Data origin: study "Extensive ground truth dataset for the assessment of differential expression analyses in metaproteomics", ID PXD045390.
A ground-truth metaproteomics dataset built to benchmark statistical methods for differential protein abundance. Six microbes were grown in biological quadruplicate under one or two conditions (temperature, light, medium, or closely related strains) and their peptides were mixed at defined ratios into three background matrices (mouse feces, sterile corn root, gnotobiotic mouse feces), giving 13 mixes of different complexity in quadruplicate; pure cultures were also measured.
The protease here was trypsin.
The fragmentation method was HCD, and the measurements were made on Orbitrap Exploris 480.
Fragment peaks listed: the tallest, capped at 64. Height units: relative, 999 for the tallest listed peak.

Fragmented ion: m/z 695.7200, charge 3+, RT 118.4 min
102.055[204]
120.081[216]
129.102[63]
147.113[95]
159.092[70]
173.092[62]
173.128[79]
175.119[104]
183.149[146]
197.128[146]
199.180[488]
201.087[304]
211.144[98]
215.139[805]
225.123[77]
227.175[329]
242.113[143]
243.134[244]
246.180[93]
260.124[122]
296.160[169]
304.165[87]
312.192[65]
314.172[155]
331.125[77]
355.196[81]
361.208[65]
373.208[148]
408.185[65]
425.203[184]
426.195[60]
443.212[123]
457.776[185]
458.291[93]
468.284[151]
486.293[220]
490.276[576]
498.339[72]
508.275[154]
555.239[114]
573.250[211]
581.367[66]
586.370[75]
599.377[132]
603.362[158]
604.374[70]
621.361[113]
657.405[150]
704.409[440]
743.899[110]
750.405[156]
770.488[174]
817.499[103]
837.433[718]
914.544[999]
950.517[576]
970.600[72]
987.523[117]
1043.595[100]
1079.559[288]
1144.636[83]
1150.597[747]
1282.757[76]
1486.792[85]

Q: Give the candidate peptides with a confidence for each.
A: IITSALPGSTTEPLTIPAFR (prob. 90%)

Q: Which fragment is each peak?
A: 914.544 (y8), 490.276 (y4), 199.180 (a2), 704.409 (y6), 227.175 (b2), 486.293 (b5), 120.081 (immonium F), 573.250 (internal PGSTTE), 102.055 (immonium E), 457.776 (y8²⁺), 603.362 (y5), 468.284 (b5-H2O), 373.208 (internal ITSA), 242.113 (internal PGS), 599.377 (b6), 260.124 (internal TSA), 743.899 (y14²⁺), 175.119 (y1), 817.499 (y7), 1043.595 (y9), 1486.792 (y14), 1144.636 (y10), 355.196 (internal LPGS), 581.367 (b6-H2O), 312.192 (internal PLT)
Further peaks fit a co-eluting peptide: TNDIAGDGTTTATVLAQAIVR [z=3] - 331.125 (b3), 586.370 (y5), 657.405 (y6), 770.488 (y7), 970.600 (y9)